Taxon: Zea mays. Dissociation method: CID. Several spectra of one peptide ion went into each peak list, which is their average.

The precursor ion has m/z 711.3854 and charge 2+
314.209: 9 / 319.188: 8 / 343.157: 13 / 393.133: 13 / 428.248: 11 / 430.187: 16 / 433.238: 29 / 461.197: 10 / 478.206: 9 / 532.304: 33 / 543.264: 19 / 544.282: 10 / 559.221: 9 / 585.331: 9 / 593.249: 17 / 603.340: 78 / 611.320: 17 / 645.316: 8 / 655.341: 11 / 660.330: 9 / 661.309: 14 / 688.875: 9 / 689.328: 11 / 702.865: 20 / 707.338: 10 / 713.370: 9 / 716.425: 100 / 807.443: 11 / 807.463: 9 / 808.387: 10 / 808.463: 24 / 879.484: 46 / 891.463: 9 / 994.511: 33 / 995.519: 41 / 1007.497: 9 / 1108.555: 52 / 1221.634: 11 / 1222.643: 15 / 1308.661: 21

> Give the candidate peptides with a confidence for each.
ISLNDYLAVNATK
Match probability: 0.99

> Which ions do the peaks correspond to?
314.21 b3 | 319.19 y3 | 343.16 internal-LND | 393.13 internal-NDY | 428.25 b4 | 430.19 internal-SLND | 433.24 y4 | 532.30 y5 | 543.26 b5 | 585.33 y6-H2O | 603.34 y6 | 611.32 y11++ | 702.87 precursor-NH3++ | 716.43 y7 | 879.48 y8 | 994.51 y9 | 995.52 y9 iso1 | 1108.56 y10 | 1221.63 y11 | 1222.64 y11 iso1 | 1308.66 y12